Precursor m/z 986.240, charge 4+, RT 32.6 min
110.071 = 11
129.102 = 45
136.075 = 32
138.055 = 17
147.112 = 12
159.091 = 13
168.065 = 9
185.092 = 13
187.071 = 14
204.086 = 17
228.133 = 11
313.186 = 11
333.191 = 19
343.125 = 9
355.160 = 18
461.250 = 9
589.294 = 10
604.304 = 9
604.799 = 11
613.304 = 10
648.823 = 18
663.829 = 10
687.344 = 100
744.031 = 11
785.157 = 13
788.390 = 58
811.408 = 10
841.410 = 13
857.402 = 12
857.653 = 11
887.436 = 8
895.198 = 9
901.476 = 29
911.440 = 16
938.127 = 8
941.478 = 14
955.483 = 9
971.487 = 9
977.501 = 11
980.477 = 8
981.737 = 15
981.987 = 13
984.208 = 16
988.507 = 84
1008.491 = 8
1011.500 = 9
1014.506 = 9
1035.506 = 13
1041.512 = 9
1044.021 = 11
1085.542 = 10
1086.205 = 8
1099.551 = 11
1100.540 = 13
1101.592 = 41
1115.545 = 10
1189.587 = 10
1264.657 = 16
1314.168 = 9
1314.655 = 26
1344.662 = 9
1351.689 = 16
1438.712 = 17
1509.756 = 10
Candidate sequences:
  [+42.0106]-DSSPVKAGVETTTPSKQSNNKYAASSYLSLTPEQWK (good)
Modifications: acetylation on the N-terminus
Elemental formula: C172H269N45O61
Calculated mass: 3940.9331 Da
Measured neutral mass: 3940.931 Da
Order not shown by the fragments: D1-T13, P14-A23, P32-E33
Peak annotations:
y1 +K	147.112
y2 +W	333.191
y3 +Q	461.250
y5 +PE	687.344
y6 +T	788.390
y7 +L	901.476
y8 +S	988.507
y9 +L	1101.592
y10 +Y	1264.657
y11 +S	1351.689
y12 +S	1438.712
y13 +A	1509.756
y23 2+	1314.168
y1-H2O	129.102
y8-NH3	971.487
y18-H2O 2+	1041.512
p-H2O 4+	981.737
p-NH3 4+	981.987
p 3+	1314.655
SP internal	185.092
AGV internal	228.133
PSK internal	313.186
PEQ internal	355.160
imm(Y)	136.075
imm(W)	159.091

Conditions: Sample organism: Homo sapiens. The sample: material: urine; clinical group: healthy; extract: protein fraction (ultrafiltration retentate, digested); fraction: fraction 7-9; method: LC-MS/MS, Q Exactive. How were the ions fragmented? By HCD.